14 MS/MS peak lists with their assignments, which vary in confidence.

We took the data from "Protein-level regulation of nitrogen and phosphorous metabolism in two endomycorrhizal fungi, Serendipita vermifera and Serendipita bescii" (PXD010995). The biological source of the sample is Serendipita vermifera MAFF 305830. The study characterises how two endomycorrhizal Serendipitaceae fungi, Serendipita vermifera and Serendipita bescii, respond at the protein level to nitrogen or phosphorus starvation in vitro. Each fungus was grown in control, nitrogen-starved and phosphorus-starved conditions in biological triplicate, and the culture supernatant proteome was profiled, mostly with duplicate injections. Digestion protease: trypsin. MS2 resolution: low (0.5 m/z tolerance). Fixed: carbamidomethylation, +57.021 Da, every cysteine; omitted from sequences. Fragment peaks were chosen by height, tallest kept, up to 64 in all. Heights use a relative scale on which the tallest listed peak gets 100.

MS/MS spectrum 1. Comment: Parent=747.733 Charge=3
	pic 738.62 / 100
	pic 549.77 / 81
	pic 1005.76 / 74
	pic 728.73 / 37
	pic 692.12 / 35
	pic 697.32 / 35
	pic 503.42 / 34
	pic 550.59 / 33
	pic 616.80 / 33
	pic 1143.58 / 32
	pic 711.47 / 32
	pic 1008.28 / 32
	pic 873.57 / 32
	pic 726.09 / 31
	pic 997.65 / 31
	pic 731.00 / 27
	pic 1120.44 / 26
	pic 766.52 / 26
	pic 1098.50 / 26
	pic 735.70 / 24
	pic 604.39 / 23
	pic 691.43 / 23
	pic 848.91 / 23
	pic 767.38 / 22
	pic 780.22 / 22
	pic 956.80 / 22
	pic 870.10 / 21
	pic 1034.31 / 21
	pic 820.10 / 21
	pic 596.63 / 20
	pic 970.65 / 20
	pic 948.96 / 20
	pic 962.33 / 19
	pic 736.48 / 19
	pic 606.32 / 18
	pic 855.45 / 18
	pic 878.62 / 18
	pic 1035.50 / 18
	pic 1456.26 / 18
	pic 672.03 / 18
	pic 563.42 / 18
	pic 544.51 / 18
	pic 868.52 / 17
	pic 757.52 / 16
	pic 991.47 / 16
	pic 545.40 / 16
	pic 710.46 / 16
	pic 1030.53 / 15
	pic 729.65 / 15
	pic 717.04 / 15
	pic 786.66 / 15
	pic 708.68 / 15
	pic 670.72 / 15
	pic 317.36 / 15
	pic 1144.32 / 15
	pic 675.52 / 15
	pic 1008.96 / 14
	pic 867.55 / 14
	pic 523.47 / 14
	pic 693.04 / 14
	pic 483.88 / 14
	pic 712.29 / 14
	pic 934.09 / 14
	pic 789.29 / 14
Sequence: LITNTASAEELPQSGLIN(deam)GVGR
Reliability: moderate, 65%
Precursor neutral mass: 2240.177 Da
Ion assignments: 503.42 [y5+], 786.66 [y8+], 873.57 [y9+], 1098.50 [y11+], 549.77 [y11++], 606.32 [y12++], 735.70 [y14++], 1008.28 [y20++], 1030.53 [b10+], 1143.58 [b11+], 728.73 [b14++], 870.10 [b17++], 1005.76 [b20++], 1034.31 [b21++], 711.47 [y7-H2O+], 563.42 [b11-H2O++], 712.29 [y7-H2O+ isotope]

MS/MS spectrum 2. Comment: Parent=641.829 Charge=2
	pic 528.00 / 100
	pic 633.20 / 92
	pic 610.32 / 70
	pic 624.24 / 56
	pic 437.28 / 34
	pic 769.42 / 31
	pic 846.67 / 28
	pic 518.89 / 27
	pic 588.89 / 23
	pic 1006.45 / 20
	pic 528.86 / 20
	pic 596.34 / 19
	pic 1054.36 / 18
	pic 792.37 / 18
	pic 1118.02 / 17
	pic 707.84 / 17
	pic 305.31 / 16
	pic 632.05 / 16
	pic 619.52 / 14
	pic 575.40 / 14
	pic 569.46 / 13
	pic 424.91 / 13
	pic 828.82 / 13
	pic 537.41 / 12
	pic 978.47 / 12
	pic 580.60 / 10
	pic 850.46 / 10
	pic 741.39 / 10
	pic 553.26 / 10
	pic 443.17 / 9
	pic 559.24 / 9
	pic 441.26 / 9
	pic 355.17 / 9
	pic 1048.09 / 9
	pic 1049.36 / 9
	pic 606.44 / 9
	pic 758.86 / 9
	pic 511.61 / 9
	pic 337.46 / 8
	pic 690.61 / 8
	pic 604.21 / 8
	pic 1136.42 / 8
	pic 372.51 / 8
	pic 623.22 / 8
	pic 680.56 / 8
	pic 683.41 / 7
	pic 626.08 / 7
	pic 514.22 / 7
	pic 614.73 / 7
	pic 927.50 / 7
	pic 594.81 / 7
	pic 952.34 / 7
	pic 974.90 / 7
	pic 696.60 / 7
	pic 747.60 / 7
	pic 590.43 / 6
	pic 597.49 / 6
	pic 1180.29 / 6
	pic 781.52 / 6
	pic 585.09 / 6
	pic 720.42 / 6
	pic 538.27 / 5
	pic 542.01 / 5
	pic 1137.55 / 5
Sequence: LDADVISIEASK with a sodium ion in place of a proton (+21.982 Da) (unlocalised)
Reliability: strong, 90%
Protein match: 5-methyltetrahydropteroyltriglutamate--homocysteine S-methyltransferase (M408DRAFT_67761, A0A0C3AYI7)
Precursor neutral mass: 1281.643 Da
Ion assignments: 305.31 [y3+], 747.60 [y7+], 846.67 [y8+], 528.00 [y10++], 437.28 [b4+], 978.47 [b9+], 633.20 [prec-H2O++]

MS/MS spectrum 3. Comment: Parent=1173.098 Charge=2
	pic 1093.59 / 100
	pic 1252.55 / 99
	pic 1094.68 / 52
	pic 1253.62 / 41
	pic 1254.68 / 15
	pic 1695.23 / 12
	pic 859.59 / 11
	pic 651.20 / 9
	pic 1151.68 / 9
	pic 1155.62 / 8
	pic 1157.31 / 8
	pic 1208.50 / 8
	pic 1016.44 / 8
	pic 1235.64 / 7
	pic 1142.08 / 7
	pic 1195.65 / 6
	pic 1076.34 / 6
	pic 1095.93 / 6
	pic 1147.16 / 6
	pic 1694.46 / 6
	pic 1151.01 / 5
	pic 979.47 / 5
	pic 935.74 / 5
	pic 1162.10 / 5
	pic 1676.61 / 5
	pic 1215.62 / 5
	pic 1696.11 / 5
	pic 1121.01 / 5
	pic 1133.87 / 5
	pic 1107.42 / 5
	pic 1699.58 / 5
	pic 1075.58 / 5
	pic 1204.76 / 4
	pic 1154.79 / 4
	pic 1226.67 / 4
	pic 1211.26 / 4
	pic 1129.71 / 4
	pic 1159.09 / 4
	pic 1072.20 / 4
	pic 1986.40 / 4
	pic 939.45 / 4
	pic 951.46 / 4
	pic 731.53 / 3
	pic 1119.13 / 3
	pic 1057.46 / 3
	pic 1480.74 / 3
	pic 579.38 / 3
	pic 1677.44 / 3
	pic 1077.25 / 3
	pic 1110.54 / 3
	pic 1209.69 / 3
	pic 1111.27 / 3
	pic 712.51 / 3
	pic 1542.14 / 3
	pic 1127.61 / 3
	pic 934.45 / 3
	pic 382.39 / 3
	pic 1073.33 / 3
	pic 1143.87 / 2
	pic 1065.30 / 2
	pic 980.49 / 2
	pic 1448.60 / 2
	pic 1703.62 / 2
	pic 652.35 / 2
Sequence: SINKADTLIDGVYQYPTTPAR and a sodium ion in place of a proton (+21.982 Da), position not fixed by the fragments
Reliability: weak, 40%
Precursor neutral mass: 2344.181 Da
Ion assignments: 1195.65 [y10+], 1252.55 [y11+], 1480.74 [y13+], 1695.23 [y15+], 1129.71 [y20++], 651.20 [b6+], 1093.59 [b10+], 1235.64 [y11-NH3+], 1075.58 [b10-H2O+], 652.35 [b6+ isotope], 1094.68 [b10+ isotope], 1253.62 [y11+ isotope], 1696.11 [y15+ isotope]

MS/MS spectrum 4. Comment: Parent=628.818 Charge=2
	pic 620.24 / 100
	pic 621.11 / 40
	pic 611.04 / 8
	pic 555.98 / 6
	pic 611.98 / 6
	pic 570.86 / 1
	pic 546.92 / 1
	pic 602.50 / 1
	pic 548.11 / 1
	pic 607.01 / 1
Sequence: unassigned
Precursor neutral mass: 1255.621 Da

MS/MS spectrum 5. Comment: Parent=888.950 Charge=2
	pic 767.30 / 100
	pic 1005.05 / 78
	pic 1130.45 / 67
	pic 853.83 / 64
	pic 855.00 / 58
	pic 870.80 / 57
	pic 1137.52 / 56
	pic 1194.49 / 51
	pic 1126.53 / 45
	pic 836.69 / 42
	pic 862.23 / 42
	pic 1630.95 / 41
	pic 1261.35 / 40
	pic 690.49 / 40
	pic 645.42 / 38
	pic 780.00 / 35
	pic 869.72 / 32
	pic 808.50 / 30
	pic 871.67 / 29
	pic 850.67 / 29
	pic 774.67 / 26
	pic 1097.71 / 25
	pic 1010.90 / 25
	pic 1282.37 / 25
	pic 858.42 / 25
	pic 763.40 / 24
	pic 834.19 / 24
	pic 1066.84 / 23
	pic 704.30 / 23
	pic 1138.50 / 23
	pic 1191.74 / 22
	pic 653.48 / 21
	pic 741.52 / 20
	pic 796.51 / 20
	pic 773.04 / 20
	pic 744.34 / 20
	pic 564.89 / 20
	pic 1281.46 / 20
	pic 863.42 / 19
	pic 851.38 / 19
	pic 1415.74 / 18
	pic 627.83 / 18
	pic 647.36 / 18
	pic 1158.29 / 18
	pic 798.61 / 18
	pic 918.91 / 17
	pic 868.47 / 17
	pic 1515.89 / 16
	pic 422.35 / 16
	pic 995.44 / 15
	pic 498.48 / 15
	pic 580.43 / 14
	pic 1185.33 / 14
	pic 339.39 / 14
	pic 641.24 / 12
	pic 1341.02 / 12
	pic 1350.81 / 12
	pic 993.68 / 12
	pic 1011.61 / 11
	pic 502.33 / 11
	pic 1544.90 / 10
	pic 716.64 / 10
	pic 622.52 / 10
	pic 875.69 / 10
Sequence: AGEVAVLASVLSDSQ(deam)DSK
Reliability: weak, 50%
Precursor neutral mass: 1775.885 Da
Ion assignments: 767.30 [y7+], 1137.52 [y11+], 853.83 [y17++], 798.61 [b9+], 1097.71 [b12+], 1630.95 [b17+], 339.39 [b4-H2O+], 622.52 [b7-H2O+], 1138.50 [y11+ isotope]

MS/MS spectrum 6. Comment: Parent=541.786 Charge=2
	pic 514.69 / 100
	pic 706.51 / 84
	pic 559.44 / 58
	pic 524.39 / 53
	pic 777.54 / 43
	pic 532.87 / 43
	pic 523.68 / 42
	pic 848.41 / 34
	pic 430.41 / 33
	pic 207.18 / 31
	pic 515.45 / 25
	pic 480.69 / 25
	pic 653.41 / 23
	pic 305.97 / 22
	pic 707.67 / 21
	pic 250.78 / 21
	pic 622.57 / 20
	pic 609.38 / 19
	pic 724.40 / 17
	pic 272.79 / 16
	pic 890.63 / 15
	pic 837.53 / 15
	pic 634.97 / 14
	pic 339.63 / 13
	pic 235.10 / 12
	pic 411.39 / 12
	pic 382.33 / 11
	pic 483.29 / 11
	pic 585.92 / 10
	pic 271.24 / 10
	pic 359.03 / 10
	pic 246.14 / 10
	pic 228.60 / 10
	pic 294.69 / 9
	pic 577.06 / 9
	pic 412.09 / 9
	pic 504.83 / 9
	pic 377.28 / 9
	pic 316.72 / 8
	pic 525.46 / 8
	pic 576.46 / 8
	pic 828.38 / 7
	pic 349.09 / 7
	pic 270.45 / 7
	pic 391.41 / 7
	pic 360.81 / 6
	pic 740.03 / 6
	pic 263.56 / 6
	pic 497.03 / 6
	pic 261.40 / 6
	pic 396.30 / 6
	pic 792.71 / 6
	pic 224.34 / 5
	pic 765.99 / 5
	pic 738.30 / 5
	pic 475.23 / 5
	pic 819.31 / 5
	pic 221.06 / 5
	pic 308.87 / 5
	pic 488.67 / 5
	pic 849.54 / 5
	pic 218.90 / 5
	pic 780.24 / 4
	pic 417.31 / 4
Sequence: SFAAFQ(deam)ALAR
Reliability: very strong, 99%
Chemical formula: C50H75N13O14
Backbone bonds with an ion: 7 of 9
Protein match: Phytocyanin domain-containing protein (M408DRAFT_73298, A0A0C2WI95)
Precursor neutral mass: 1081.557 Da
Ion assignments: 246.14 [y2+], 430.41 [y4+], 559.44 [y5+], 706.51 [y6+], 777.54 [y7+], 848.41 [y8+], 235.10 [b2+], 377.28 [b4+], 524.39 [b5+], 653.41 [b6+], 724.40 [b7+], 837.53 [b8+], 890.63 [b9-H2O+], 207.18 [a2+], 532.87 [prec-H2O++], 525.46 [b5+ isotope], 707.67 [y6+ isotope], 849.54 [y8+ isotope]

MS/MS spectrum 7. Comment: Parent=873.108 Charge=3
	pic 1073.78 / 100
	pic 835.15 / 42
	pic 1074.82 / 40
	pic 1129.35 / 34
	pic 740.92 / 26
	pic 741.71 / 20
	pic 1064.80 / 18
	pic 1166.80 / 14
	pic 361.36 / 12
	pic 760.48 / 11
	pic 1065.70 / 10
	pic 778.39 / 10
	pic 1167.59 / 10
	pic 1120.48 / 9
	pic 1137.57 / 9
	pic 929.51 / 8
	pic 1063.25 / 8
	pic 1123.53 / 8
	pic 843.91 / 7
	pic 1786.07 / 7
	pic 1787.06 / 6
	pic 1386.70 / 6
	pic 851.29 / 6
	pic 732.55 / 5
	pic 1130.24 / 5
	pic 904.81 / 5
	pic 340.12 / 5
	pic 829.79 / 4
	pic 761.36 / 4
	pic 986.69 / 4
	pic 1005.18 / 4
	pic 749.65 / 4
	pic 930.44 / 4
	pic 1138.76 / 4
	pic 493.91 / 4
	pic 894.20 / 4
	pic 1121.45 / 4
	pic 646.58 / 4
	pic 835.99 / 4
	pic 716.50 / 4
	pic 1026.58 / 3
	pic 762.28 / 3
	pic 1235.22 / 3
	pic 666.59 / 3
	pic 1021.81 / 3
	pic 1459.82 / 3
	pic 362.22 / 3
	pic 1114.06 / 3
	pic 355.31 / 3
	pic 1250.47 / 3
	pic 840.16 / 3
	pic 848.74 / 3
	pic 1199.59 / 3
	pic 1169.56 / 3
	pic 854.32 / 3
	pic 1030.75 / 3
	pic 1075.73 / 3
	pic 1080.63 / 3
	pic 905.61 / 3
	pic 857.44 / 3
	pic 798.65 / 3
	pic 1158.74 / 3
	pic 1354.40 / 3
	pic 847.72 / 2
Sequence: DGLSVPLKLVDNVLQEDNVADGER with a sodium ion in place of a proton (+21.982 Da); the site is not settled
Reliability: strong, 90%
Protein match: Ricin B lectin domain-containing protein (M408DRAFT_328562, A0A0C2XL12)
Precursor neutral mass: 2616.302 Da
Ion assignments: 361.36 [y3+], 646.58 [y6+], 760.48 [y7+], 1026.58 [y9+], 740.92 [y13++], 798.65 [y14++], 904.81 [y16++], 1073.78 [y19++], 1166.80 [y21++], 778.39 [y21+++], 835.15 [y23+++], 929.51 [b17++], 986.69 [b18++], 1129.35 [b21++], 857.44 [y8-H2O+], 1064.80 [y19-H2O++], 355.31 [b4-H2O+], 1137.57 [y10-NH3+ or b11+], 362.22 [y3+ isotope], 761.36 [y7+ isotope]

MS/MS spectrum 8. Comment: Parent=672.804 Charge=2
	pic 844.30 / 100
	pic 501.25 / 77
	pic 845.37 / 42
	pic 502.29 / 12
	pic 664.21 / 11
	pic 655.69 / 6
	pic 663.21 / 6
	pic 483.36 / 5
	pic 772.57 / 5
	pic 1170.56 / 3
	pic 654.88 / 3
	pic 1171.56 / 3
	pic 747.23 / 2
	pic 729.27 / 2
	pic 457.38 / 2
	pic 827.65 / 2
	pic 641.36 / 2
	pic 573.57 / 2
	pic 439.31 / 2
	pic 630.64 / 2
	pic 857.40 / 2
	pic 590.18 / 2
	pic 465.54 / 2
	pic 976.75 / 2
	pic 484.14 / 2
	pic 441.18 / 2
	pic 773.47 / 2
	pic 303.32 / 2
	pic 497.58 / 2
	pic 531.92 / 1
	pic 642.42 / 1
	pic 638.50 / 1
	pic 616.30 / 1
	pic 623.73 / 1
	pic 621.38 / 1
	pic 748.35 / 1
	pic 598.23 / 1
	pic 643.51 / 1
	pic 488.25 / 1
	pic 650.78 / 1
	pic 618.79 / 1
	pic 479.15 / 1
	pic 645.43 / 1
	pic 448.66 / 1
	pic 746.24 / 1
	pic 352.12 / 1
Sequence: none found
Precursor neutral mass: 1343.593 Da

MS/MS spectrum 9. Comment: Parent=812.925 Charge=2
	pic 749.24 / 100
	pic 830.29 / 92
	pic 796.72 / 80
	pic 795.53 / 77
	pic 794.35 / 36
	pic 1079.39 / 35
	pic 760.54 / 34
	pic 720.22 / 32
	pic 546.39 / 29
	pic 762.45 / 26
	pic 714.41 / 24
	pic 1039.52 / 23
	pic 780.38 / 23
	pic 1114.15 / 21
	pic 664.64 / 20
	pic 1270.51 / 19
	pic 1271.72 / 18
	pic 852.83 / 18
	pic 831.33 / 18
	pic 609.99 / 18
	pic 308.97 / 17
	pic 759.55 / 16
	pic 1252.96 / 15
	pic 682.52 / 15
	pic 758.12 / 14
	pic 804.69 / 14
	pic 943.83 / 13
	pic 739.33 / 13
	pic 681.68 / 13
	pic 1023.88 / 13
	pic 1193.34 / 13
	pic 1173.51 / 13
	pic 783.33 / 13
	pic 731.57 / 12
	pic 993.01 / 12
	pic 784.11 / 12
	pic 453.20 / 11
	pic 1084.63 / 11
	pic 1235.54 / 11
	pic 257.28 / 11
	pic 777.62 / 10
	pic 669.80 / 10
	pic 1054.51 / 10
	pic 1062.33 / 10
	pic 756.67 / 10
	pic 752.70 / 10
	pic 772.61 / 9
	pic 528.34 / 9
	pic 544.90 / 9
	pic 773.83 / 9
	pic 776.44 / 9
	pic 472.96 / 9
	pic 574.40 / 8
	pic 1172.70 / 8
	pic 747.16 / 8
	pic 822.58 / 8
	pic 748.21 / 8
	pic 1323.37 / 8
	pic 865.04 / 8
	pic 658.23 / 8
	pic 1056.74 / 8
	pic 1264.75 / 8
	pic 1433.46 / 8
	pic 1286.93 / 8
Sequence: GAPQ(deam)VDLLGNLNQQ(deam)R
Reliability: very weak, 20%
Next best: GAPQ(deam)VDLLGNLNQ(deam)QR - very weak, 15%; GAPQVDLLGNLNQ(deam)QR picked at isotope +1 - very weak, 15%; GAPQ(deam)VDLLGNLN(deam)QQR - very weak, 5%
Precursor neutral mass: 1623.835 Da
Ion assignments for the first candidate: 546.39 [y4+], 830.29 [y7+], 943.83 [y8+], 1056.74 [y9+], 749.24 [y13++], 682.52 [b7+], 795.53 [b8+], 1079.39 [b11+], 528.34 [y4-H2O+], 777.62 [b8-H2O+], 831.33 [y7+ isotope]

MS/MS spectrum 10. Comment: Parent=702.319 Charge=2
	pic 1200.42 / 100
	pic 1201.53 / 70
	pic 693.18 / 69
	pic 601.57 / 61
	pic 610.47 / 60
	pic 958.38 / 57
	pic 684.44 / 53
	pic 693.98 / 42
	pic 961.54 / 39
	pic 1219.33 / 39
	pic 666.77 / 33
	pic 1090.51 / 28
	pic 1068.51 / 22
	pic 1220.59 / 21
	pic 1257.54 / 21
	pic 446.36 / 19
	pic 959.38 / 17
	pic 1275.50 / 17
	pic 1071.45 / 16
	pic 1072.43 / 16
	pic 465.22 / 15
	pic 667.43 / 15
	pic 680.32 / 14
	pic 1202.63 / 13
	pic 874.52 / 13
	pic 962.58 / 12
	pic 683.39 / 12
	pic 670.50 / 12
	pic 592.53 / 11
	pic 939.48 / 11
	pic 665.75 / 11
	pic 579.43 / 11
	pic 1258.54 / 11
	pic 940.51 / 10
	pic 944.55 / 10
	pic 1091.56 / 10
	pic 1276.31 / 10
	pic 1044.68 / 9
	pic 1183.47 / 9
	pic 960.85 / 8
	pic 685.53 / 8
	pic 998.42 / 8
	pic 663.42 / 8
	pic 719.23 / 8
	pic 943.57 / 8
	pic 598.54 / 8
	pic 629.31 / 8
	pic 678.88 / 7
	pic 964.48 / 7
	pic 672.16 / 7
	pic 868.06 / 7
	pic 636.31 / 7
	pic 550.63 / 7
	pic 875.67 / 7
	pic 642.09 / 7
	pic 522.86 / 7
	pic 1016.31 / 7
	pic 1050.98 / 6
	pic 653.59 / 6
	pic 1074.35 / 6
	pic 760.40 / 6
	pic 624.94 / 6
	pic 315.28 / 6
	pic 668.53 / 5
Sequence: ALEESNYELEGK + a sodium ion in place of a proton (+21.982 Da) (site open)
Reliability: strong, 90%
Protein match: Keratin, type I cytoskeletal 10 (KRT10, P13645)
Precursor neutral mass: 1402.623 Da
Ion assignments: 446.36 [y4+], 939.48 [y8+], 1068.51 [y9+], 1219.33 [y10+], 610.47 [y10++], 666.77 [y11++], 465.22 [b4+], 958.38 [b8+], 1071.45 [b9+], 1200.42 [b10+], 1257.54 [b11+], 315.28 [y3-H2O+], 1183.47 [b10-NH3+], 693.18 [prec-H2O++], 959.38 [b8+ isotope], 1201.53 [b10+ isotope], 1258.54 [b11+ isotope]

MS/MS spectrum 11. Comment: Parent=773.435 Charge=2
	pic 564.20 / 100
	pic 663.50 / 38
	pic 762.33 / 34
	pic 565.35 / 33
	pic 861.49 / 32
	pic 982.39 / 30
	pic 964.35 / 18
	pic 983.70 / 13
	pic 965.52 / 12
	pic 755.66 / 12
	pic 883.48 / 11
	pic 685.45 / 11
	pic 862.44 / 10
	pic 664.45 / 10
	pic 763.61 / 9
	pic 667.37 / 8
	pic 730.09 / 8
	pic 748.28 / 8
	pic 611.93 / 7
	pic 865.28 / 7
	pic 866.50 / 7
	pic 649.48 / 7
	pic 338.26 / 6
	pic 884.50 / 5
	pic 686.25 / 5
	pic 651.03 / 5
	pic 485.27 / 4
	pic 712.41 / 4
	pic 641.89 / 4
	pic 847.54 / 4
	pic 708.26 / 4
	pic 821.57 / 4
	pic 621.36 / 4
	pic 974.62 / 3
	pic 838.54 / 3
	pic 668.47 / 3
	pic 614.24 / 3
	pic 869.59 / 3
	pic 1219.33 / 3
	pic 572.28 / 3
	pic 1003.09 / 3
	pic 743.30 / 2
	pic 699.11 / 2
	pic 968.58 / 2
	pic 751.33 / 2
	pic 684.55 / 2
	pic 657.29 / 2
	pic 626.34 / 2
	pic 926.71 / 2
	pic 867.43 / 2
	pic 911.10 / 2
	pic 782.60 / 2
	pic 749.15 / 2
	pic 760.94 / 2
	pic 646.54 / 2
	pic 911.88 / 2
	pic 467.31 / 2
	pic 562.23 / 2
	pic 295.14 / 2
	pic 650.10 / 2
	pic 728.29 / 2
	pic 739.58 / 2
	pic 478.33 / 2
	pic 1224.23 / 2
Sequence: LAAATGSIVVVPQ(deam)YR
Reliability: strong, 95%
Chemical formula: C70H116N18O21
Backbone bonds with an ion: 7 of 14
Protein match: Carboxylesterase type B domain-containing protein (M408DRAFT_14228, A0A0C3BPZ3)
Precursor neutral mass: 1544.855 Da
Ion assignments: 338.26 [y2+], 564.20 [y4+], 663.50 [y5+], 762.33 [y6+], 861.49 [y7+], 974.62 [y8+], 485.27 [b6+], 572.28 [b7+], 685.45 [b8+], 883.48 [b10+], 982.39 [b11+], 667.37 [b8-H2O+], 565.35 [y4+ isotope], 664.45 [y5+ isotope], 668.47 [b8-H2O+ isotope], 686.25 [b8+ isotope], 862.44 [y7+ isotope], 884.50 [b10+ isotope]

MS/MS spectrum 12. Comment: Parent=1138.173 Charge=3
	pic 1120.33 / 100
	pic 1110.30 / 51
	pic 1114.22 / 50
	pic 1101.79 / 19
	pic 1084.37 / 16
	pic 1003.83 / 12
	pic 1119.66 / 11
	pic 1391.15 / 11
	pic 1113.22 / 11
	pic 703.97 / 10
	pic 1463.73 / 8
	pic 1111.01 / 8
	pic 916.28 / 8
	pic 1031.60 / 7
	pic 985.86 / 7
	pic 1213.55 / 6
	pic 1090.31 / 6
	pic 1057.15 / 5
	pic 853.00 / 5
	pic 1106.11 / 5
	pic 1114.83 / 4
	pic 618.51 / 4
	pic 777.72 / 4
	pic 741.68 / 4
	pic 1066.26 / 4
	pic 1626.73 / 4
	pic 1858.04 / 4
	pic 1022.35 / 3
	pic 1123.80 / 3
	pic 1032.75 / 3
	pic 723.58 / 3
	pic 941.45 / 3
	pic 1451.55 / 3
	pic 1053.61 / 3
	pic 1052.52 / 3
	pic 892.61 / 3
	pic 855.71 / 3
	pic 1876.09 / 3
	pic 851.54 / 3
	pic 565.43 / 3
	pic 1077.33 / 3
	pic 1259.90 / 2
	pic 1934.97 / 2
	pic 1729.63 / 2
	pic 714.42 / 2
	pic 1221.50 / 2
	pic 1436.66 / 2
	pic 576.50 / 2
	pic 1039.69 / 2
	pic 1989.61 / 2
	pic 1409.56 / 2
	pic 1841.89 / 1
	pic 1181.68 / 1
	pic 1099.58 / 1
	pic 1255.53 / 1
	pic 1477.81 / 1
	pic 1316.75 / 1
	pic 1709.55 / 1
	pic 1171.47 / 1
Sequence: DYVNSTFTGVHFQTFFGGSDSSWNSPQDQR picked at isotope +1
Reliability: very weak, 25%
Next best: LIREEWAAAASNPPQEDGDEEQNEDGSETPK - very weak, 15%
The fragments do not clearly separate these candidates.
Precursor neutral mass: 3411.497 Da (M+1 peak)
Ion assignments for the first candidate: 703.97 [y12++], 1463.73 [y13+], 1084.37 [b10+], 1003.83 [b18++]

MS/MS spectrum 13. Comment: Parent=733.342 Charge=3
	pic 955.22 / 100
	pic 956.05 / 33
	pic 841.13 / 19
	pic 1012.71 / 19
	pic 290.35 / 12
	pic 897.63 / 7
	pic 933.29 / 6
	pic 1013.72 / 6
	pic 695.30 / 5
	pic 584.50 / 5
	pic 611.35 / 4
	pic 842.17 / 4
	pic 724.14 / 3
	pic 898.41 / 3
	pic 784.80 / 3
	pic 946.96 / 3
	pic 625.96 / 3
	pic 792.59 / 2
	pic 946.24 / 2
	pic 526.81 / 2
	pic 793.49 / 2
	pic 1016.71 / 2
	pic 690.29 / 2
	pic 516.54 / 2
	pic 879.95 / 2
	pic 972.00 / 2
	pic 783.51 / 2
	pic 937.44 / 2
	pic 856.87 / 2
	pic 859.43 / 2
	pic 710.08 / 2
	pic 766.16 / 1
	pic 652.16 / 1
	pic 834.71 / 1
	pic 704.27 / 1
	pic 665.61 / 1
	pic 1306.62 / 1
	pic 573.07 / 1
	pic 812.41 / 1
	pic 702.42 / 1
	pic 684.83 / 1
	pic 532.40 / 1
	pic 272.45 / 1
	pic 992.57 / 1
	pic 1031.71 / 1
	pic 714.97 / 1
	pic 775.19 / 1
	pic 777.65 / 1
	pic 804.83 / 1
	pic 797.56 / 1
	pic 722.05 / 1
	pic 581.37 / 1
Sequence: DVTGVSPTTMRPPFGDIDDR with a sodium ion in place of a proton (+21.982 Da); the site is not settled
Reliability: strong, 90%
Protein match: chitin deacetylase (M408DRAFT_16846, A0A0C3B5V2)
Precursor neutral mass: 2197.004 Da
Ion assignments: 290.35 [y2+], 584.50 [b11++], 841.13 [b16++], 897.63 [b17++], 955.22 [b18++], 1012.71 [b19++]

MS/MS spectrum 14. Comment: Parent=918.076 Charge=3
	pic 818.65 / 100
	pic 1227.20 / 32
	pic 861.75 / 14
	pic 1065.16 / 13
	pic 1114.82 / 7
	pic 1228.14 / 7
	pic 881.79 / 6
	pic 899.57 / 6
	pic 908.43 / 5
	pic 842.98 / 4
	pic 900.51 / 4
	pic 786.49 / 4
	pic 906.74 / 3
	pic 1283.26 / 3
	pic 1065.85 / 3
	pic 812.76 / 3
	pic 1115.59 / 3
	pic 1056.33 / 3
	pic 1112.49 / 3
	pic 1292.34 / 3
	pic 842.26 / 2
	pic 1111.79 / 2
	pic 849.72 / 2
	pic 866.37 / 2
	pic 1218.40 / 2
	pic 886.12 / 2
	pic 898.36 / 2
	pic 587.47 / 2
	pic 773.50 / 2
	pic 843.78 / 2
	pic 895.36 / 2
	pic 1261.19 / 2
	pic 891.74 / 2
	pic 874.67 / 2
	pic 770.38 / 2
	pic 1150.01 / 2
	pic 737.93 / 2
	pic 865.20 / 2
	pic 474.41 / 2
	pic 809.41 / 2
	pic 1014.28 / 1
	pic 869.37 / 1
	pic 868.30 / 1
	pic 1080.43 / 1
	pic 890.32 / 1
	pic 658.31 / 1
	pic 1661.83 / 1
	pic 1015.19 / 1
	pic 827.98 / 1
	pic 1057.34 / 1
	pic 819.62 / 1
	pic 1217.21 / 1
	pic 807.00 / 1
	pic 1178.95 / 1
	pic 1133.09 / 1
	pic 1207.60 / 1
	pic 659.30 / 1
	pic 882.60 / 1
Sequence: AVEPGAVTNDDPASQAGQNPYSDVDGR and a sodium ion in place of a proton (+21.982 Da), position not fixed by the fragments
Reliability: weak, 40%
Precursor neutral mass: 2751.206 Da
Ion assignments: 908.43 [y8+], 1065.16 [y20++], 1114.82 [y21++], 1227.20 [y24++]